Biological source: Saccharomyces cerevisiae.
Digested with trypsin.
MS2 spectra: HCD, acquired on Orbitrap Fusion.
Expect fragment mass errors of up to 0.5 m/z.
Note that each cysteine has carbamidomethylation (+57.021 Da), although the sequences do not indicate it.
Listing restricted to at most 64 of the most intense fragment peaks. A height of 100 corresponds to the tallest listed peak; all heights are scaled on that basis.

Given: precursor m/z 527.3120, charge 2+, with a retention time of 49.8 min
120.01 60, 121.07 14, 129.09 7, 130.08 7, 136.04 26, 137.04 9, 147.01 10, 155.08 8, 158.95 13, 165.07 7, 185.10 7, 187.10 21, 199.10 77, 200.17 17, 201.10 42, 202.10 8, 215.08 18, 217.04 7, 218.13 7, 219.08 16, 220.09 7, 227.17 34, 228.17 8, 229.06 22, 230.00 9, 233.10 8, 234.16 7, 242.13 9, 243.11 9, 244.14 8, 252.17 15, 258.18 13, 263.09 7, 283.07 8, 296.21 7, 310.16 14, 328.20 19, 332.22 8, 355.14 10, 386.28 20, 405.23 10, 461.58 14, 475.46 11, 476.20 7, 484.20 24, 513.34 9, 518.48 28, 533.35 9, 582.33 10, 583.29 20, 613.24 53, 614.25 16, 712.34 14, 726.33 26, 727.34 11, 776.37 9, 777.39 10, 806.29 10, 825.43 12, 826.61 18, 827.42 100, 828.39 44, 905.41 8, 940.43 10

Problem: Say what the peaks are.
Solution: 185.10 y1 | 242.13 y2 | 355.14 y3 | 484.20 y4 | 613.24 y5 | 726.33 y6 | 827.42 y7 | 940.43 y8 | 227.17 b2 | 328.20 b3 | 310.16 b3-H2O | 199.10 a2 | 518.48 parent-H2O²⁺ | 614.25 y5+i | 727.34 y6+i | 828.39 y7+i

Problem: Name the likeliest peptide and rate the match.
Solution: LLTLEEIGR[+10.0083]
Certainty: firm

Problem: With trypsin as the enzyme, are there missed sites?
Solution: No, none.

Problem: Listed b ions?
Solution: b2 and b3.

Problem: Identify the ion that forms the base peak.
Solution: The ion observed at m/z 827.42 is y7. It represents the last 7 residues (TLEEIGR), charge 1+.

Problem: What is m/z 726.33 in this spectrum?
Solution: Ion y6 is the peak at m/z 726.33: the last 6 residues (LEEIGR), charge 1+.